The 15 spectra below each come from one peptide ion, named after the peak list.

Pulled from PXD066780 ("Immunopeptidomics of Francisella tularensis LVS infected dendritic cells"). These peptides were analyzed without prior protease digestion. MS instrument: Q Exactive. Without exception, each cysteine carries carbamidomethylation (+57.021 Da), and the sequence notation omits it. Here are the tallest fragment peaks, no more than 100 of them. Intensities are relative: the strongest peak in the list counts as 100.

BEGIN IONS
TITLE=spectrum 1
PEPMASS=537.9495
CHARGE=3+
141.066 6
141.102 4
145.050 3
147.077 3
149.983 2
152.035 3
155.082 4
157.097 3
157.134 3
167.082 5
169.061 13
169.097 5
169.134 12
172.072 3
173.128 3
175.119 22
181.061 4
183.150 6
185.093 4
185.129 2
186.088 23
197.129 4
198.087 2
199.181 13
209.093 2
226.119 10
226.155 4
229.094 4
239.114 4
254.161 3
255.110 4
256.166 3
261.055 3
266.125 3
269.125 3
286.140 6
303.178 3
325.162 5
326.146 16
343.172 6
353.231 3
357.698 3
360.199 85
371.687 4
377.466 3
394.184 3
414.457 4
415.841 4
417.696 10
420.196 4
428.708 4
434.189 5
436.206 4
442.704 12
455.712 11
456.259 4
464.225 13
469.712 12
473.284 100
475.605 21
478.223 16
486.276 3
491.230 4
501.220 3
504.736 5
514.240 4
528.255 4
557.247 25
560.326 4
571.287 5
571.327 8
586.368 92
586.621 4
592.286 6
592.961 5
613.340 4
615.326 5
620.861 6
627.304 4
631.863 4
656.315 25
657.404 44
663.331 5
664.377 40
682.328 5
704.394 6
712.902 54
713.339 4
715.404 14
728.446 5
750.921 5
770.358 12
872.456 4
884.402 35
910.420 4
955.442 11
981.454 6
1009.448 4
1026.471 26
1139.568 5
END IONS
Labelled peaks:
175.119  y1
303.178  y2
360.199  y3
473.284  y4
586.368  y5
657.404  y6
728.446  y7
394.184  b4
557.247  b5
656.315  b6
713.339  b7
770.358  b8
884.402  b9
442.704  b9^2
955.442  b10
478.223  b10^2
1026.471  b11
1139.568  b12
343.172  y3-NH3
456.259  y4-NH3
239.114  b3-H2O
434.189  b9-NH3^2
469.712  b10-NH3^2
1009.448  b11-NH3
504.736  b11-H2O^2
157.097  internal VG
157.134  internal AL-CO
172.072  internal GN
185.129  internal AL
186.088  internal NA
229.094  internal GGN
256.166  internal AAL
266.125  internal QH
528.255  internal QHYV
Assignment: GAQHYVGGNAALIGQR (0.98)

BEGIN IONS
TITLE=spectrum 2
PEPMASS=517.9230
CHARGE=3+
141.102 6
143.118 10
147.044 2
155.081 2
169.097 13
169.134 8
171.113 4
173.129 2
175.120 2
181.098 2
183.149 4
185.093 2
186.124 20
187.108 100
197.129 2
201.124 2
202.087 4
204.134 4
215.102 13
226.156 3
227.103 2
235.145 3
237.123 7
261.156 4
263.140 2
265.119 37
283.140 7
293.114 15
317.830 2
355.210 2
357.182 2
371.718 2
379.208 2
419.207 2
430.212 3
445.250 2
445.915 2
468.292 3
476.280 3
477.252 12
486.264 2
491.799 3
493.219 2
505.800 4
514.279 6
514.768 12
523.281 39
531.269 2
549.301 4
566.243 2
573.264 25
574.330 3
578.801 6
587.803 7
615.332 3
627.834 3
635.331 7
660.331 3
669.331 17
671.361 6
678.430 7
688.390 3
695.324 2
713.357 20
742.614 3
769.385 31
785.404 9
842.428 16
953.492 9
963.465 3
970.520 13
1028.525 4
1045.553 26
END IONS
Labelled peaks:
204.134  y2
261.156  y3
1045.553  y10
523.281  y10^2
587.803  y11^2
669.331  y12^2
215.102  b2
186.124  y2-H2O
1028.525  y10-NH3
514.768  y10-NH3^2
578.801  y11-H2O^2
660.331  y12-H2O^2
187.108  a2
671.361  internal PARAQF
Assignment: DVYEPARAQFNGKG (0.90)

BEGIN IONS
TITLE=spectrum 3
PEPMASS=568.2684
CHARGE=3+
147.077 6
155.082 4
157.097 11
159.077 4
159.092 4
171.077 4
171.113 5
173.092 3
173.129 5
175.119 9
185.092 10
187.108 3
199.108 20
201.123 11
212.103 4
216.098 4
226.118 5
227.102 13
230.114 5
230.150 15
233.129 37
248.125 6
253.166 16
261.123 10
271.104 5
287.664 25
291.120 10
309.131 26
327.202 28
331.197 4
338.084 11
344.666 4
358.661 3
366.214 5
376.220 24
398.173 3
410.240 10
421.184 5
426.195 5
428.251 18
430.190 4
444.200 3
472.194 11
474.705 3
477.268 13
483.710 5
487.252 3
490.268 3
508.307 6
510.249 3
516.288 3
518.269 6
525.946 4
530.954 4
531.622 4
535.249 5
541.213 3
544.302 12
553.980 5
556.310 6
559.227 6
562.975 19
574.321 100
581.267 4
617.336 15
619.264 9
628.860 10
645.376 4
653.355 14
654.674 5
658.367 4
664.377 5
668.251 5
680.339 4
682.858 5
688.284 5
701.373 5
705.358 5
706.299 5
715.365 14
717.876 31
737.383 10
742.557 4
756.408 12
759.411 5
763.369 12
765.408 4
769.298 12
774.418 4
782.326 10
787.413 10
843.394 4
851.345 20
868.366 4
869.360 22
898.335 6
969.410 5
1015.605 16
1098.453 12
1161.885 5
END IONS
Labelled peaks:
147.077  y1
248.125  y2
376.220  y3
477.268  y4
574.321  y5
287.664  y5^2
737.383  y6
309.131  b3
472.194  b4
619.264  b5
782.326  b6
869.360  b7
483.710  b8^2
230.114  y2-H2O
556.310  y5-H2O
291.120  b3-H2O
851.345  b7-H2O
474.705  b8-H2O^2
444.200  a4
327.202  internal PTK
331.197  internal TKT
398.173  internal FYS
428.251  internal PTKT
490.268  internal YPTK
Assignment: GNHYFYSPYPTKTQ (0.99)

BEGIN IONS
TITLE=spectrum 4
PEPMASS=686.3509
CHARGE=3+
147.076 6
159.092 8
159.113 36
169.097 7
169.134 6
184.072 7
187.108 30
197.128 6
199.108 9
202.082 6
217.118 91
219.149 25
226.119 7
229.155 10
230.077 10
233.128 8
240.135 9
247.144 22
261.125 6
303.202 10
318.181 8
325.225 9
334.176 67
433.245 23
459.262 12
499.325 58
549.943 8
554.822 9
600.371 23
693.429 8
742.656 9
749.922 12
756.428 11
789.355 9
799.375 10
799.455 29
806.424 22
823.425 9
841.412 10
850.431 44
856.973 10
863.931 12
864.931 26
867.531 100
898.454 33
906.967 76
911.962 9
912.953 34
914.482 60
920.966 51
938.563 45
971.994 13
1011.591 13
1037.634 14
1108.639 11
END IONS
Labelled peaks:
217.118  y2
1011.591  y9
1108.639  y10
554.822  y10^2
749.922  y13^2
799.455  y14^2
856.973  y15^2
914.482  y16^2
971.994  y17^2
230.077  b2
920.966  b16^2
199.108  y2-H2O
911.962  b16-H2O^2
202.082  a2
Assignment: NDDDVYRAPPIDRSILPT (0.90)

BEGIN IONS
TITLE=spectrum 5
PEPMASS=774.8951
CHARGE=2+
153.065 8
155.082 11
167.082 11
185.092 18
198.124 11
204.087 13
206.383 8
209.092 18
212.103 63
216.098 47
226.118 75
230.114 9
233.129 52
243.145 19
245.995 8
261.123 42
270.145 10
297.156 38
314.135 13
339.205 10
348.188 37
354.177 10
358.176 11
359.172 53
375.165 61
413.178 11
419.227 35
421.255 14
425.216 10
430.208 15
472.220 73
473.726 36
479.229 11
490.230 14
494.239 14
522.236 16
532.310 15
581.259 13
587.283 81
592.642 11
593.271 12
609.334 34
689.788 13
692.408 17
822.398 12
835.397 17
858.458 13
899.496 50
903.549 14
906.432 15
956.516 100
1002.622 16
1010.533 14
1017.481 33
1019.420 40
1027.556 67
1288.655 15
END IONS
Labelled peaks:
348.188  y3
419.227  y4
532.310  y5
899.496  y9
956.516  y10
1027.556  y11
1288.655  y13
261.123  b2
375.165  b3
522.236  b4
593.271  b5
1017.481  b10
1010.533  y11-NH3
233.129  a2
494.239  a4
226.118  internal AGP
297.156  internal PQA
354.177  internal AGPQ
359.172  internal PNF
430.208  internal PNFA
Assignment: YPNFAGPQAALANKS (0.99)

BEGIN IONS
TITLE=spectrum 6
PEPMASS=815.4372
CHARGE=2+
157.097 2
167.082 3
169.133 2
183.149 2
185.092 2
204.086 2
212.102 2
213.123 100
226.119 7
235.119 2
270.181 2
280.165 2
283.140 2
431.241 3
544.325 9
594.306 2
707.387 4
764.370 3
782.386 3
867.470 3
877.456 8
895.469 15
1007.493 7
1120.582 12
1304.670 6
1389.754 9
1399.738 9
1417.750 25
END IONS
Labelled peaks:
213.123  y2
544.325  b5
707.387  b6
895.469  b8
1120.582  b10
1304.670  b12
1417.750  b13
877.456  b8-H2O
1399.738  b13-H2O
183.149  a2
867.470  a8
1389.754  a13
157.097  internal PS-CO
167.082  internal PS-H2O
185.092  internal PS
226.119  internal PQ
235.119  internal PH
431.241  internal PPHV
594.306  internal PPHVY
Assignment: LPPHVYSTPQPSLPP (0.90)

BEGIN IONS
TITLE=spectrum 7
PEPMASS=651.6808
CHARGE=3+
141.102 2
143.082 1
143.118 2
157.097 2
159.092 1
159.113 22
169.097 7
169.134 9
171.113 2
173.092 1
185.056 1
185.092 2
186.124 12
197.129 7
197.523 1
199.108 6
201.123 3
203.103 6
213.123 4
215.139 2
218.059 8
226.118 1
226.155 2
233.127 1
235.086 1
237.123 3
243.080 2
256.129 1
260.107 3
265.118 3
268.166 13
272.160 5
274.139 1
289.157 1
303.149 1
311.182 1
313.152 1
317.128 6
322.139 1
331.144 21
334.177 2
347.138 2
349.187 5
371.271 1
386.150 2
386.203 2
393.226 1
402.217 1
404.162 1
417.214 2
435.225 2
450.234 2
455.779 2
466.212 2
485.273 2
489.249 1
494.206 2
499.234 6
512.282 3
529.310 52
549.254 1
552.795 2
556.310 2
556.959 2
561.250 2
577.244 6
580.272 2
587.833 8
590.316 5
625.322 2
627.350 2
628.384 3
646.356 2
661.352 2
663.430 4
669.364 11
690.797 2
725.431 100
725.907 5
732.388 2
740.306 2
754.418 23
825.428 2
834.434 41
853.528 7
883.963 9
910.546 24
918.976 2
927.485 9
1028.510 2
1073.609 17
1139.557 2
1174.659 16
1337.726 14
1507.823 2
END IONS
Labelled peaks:
529.310  y5
628.384  y6
725.431  y7
853.528  y8
910.546  y9
455.779  y9^2
1073.609  y10
1174.659  y11
587.833  y11^2
1337.726  y12
669.364  y12^2
725.907  y13^2
1507.823  y14
754.418  y14^2
834.434  y15^2
883.963  y16^2
927.485  y17^2
201.123  y2-H2O
512.282  y5-NH3
825.428  y15-H2O^2
918.976  y17-NH3^2
169.097  b2-H2O
268.166  b3-H2O
159.113  a2
143.118  internal GL-CO
169.134  internal PV-CO
171.113  internal GL
186.124  internal GK
197.129  internal PV
218.059  internal CG
226.155  internal KP
237.123  internal YT-CO
260.107  internal VC
265.118  internal YT
311.182  internal PGR
317.128  internal VCG
322.139  internal TYG
331.144  internal CGL
334.177  internal GLY
347.138  internal SVC
349.187  internal YGK
404.162  internal SVCG
435.225  internal GLYT
450.234  internal TYGK
494.206  internal CGLY
Assignment: VSVCGLYTYGKPVPGRVT (0.99)

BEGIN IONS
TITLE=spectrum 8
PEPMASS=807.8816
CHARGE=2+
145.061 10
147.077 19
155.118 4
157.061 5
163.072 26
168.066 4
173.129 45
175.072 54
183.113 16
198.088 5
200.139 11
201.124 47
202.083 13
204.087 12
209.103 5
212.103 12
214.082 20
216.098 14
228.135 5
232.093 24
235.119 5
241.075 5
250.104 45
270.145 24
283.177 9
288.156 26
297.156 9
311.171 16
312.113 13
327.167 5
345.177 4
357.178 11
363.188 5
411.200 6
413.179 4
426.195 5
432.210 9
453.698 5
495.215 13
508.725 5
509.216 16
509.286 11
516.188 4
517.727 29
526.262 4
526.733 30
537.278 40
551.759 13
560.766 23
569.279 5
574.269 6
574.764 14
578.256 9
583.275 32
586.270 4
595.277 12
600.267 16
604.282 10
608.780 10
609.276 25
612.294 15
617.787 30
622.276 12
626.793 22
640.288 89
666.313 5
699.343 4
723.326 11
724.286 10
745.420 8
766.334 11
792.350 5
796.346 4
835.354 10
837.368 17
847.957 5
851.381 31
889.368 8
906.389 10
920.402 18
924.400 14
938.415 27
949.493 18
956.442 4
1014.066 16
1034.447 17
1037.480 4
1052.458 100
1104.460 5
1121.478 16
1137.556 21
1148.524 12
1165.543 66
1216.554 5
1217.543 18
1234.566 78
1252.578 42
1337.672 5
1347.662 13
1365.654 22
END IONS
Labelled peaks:
163.072  y2
250.104  y3
363.188  y4
640.288  b6
851.381  b8
426.195  b8^2
938.415  b9
1052.458  b10
526.733  b10^2
1165.543  b11
583.275  b11^2
1252.578  b12
626.793  b12^2
1365.654  b13
145.061  y2-H2O
232.093  y3-H2O
345.177  y4-H2O
432.210  y5-H2O
622.276  b6-H2O
920.402  b9-H2O
1034.447  b10-H2O
517.727  b10-H2O^2
1148.524  b11-NH3
574.269  b11-H2O^2
574.764  b11-NH3^2
1234.566  b12-H2O
617.787  b12-H2O^2
612.294  a6
1337.672  a13
147.077  internal SS-CO
157.061  internal SS-H2O
173.129  internal SI-CO
175.072  internal SS
183.113  internal SI-H2O
200.139  internal NL-CO
201.124  internal SI
202.083  internal NS
209.103  internal AH
212.103  internal PN
228.135  internal NL
270.145  internal SLS-H2O
288.156  internal SLS
413.179  internal PNSN
526.262  internal PNSNL
Assignment: ASIAHCPNSNLSLSSG (0.99)

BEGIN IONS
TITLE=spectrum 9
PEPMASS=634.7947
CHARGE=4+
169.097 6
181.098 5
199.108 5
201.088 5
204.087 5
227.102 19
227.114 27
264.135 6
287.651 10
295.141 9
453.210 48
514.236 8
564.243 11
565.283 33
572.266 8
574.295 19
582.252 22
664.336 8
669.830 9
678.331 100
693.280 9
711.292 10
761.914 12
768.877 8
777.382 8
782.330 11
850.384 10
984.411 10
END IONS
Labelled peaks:
227.114  y2
453.210  y4
582.252  y5
711.292  y6
782.330  y7
572.266  b5
565.283  b11^2
678.331  b13^2
777.382  b15^2
564.243  y5-H2O
693.280  y6-H2O
181.098  internal TP-H2O
199.108  internal TP
201.088  internal AE
227.102  internal PE
Assignment: KAQEDSRGVGTPEPTNSAEEPEHA (0.90)

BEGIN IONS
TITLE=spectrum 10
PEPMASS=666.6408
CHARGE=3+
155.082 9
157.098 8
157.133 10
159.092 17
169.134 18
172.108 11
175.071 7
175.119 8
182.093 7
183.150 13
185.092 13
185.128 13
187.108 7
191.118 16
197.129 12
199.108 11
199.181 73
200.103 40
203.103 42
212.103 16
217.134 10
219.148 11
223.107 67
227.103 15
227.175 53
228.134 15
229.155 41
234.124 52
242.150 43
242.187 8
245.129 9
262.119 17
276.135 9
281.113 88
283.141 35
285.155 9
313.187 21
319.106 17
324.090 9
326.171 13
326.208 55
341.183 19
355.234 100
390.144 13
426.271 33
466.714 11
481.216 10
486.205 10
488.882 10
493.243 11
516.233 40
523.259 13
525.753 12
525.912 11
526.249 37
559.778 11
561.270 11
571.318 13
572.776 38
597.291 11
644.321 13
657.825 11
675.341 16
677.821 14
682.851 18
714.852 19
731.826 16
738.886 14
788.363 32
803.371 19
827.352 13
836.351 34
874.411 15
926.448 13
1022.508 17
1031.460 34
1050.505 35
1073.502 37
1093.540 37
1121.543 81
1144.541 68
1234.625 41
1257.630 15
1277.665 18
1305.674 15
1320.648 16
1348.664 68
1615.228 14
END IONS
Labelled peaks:
281.113  y2
326.171  b3
926.448  b9
1073.502  b10
1144.541  b11
572.776  b11^2
1257.630  b12
657.825  b13^2
714.852  b14^2
788.363  b15^2
836.351  y8-H2O
183.150  a2
Assignment: LPDVHSGYGFAIGNM[Oxidation]AAFD (0.99)

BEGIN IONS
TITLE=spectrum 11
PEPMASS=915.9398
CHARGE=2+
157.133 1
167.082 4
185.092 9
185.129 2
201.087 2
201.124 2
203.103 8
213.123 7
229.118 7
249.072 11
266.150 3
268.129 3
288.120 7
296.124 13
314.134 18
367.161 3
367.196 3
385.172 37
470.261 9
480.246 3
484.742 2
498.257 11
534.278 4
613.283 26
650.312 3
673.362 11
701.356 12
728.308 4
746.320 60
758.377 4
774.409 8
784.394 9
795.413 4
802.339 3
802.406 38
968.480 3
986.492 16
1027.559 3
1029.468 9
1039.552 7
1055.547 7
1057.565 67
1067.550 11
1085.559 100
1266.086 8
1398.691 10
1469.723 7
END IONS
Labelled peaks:
249.072  y2
746.320  y7
1029.468  y10
701.356  b6
802.406  b7
986.492  b9
1085.559  b10
1398.691  b13
1469.723  b14
728.308  y7-H2O
784.394  b7-H2O
968.480  b9-H2O
484.742  b9-H2O^2
1067.550  b10-H2O
534.278  b10-H2O^2
203.103  a2
673.362  a6
774.409  a7
1057.565  a10
157.133  internal AL-CO
167.082  internal PS-H2O
185.092  internal PS
185.129  internal AL
201.087  internal EA
201.124  internal VT
229.118  internal LD
288.120  internal SEA
296.124  internal PSE-H2O
314.134  internal PSE
385.172  internal PSEA
498.257  internal PSEAL
613.283  internal PSEALD
Assignment: ETRSQVTPSVPSEALDD (0.90)

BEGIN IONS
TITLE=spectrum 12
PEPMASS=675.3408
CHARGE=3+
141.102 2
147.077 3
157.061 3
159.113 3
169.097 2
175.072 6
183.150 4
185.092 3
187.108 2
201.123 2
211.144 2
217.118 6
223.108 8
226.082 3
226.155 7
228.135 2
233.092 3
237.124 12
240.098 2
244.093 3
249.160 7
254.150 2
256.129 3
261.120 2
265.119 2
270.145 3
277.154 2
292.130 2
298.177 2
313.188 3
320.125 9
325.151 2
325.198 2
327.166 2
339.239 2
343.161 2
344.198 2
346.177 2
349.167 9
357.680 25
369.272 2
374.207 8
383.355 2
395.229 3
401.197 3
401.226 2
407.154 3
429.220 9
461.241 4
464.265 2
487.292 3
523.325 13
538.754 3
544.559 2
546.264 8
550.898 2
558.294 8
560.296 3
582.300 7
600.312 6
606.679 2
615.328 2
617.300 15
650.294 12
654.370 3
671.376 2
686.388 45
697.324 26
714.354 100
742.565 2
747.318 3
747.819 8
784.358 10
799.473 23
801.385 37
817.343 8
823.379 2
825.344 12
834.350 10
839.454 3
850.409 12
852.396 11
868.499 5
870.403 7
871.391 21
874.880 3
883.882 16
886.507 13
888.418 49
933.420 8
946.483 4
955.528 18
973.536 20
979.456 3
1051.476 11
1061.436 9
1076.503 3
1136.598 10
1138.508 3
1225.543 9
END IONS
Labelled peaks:
261.120  y2
546.264  y4
617.300  y5
714.354  y6
357.680  y6^2
801.385  y7
401.197  y7^2
888.418  y8
1051.476  y9
1138.508  y10
1225.543  y11
226.155  b2
313.188  b3
523.325  b5
686.388  b6
799.473  b7
886.507  b8
973.536  b9
1136.598  b10
946.483  b17^2
244.093  y2-NH3
265.119  y4-NH3^2
697.324  y6-NH3
349.167  y6-NH3^2
784.358  y7-NH3
870.403  y8-H2O
871.391  y8-NH3
868.499  b8-H2O
955.528  b9-H2O
560.296  b10-NH3^2
141.102  internal PA-CO
147.077  internal SS-CO
157.061  internal SS-H2O
169.097  internal PA
175.072  internal SS
183.150  internal PI-CO
185.092  internal PS
201.123  internal IS
211.144  internal PI
249.160  internal IY-CO
256.129  internal SPA
277.154  internal IY
298.177  internal SPI
325.198  internal PAR
343.161  internal SSPA
374.207  internal PIY
395.229  internal PSPI
461.241  internal SPIY
487.292  internal PIYI
558.294  internal PSPIY
582.300  internal PAREQ
671.376  internal PSPIYI
Assignment: KPSPIYISSYSSPAREQN (0.99)

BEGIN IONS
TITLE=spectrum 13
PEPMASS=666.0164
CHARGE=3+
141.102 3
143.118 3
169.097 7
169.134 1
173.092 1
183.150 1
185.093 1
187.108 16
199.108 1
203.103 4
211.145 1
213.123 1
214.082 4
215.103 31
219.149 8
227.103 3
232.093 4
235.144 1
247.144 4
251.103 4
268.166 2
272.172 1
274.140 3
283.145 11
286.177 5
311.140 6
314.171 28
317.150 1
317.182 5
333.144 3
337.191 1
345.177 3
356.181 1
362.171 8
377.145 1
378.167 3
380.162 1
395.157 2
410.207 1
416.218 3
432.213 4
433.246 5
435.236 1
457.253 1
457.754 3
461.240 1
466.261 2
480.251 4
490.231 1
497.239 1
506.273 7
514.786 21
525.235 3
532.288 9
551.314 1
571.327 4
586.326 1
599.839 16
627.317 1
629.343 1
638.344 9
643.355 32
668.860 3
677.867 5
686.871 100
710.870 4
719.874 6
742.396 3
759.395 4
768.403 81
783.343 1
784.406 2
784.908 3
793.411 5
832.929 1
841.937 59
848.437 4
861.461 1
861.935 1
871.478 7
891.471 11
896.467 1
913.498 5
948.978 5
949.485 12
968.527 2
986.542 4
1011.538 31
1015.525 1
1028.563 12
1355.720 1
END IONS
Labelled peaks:
272.172  y2
435.236  y3
532.288  y4
466.261  y8^2
1028.563  y9
514.786  y9^2
571.327  y10^2
599.839  y11^2
643.355  y12^2
686.871  y13^2
768.403  y14^2
841.937  y15^2
891.471  y16^2
948.978  y17^2
215.103  b2
314.171  b3
461.240  b4
742.396  y6-NH3
913.498  y8-H2O
457.253  y8-H2O^2
1011.538  y9-NH3
506.273  y9-NH3^2
677.867  y13-H2O^2
759.395  y14-H2O^2
832.929  y15-H2O^2
187.108  a2
286.177  a3
433.246  a4
141.102  internal PA-CO
169.097  internal PA
173.092  internal AT
183.150  internal IP-CO
211.145  internal IP
214.082  internal SSG-H2O
219.149  internal VF-CO
232.093  internal SSG
247.144  internal VF
251.103  internal YS
268.166  internal GIP
283.145  internal FY-CO
311.140  internal FY
345.177  internal SSGI
362.171  internal DVF
395.157  internal YSSG
410.207  internal VFY
497.239  internal VFYS
525.235  internal DVFY
Assignment: VDVFYSSGIPATARPYRP (0.99)

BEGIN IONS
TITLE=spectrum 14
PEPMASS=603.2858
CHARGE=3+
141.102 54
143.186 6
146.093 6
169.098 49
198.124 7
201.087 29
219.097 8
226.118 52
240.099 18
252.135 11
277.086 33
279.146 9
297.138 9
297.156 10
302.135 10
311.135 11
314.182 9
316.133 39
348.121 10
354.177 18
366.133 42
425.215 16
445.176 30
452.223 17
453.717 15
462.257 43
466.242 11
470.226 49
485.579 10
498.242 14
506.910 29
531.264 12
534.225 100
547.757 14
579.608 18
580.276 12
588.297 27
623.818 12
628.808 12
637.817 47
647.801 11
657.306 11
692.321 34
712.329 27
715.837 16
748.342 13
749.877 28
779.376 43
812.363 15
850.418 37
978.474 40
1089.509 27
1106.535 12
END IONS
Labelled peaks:
219.097  y2
366.133  y3
534.225  y5
498.242  y9^2
692.321  y13^2
579.608  y16^3
169.098  b2
297.156  b3
425.215  b4
637.817  b12^2
201.087  y2-H2O
302.135  y3-CH4SO
348.121  y3-H2O
470.226  y5-CH4SO
466.242  y9-CH4SO^2
647.801  y12-H2O^2
279.146  b3-H2O
580.276  b6-NH3
628.808  b12-H2O^2
141.102  a2
316.133  internal PAM[Oxidation]
354.177  internal PQQ
445.176  internal PAM[Oxidation]E
462.257  internal PRAH
Assignment: APQQATSEPRAHPAM[Oxidation]EA (0.90)

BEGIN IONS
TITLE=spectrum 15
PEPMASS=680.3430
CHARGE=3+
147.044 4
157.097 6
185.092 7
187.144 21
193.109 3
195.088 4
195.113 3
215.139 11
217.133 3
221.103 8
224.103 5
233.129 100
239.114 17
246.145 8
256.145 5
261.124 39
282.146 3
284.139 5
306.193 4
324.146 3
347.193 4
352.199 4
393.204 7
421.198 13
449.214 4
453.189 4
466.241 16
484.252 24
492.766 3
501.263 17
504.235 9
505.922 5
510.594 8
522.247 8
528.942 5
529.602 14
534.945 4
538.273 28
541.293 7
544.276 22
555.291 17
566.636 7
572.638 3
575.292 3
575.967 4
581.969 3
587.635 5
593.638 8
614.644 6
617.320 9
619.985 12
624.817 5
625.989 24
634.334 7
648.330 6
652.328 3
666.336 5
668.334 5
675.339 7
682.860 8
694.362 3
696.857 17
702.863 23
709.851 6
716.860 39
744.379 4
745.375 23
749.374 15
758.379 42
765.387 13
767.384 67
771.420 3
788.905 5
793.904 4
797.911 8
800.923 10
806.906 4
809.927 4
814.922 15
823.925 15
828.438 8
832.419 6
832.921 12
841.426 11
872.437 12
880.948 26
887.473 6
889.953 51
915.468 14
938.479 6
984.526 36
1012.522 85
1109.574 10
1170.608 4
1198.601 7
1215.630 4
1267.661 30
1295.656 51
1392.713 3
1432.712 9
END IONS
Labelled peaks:
246.145  y2
347.193  y3
484.252  y4
767.384  y6
797.911  y14^2
841.426  y15^2
889.953  y16^2
593.638  y16^3
938.479  y17^2
625.989  y17^3
261.124  b2
466.241  y4-H2O
652.328  y5-H2O
749.374  y6-H2O
788.905  y14-H2O^2
832.419  y15-H2O^2
832.921  y15-NH3^2
880.948  y16-H2O^2
233.129  a2
282.146  internal PPS
352.199  internal HTI
421.198  internal PWH
522.247  internal PWHT
575.292  internal PTYRG
617.320  internal PVPWH
Assignment: YPPSGPTYRGPVPWHTIN (0.90)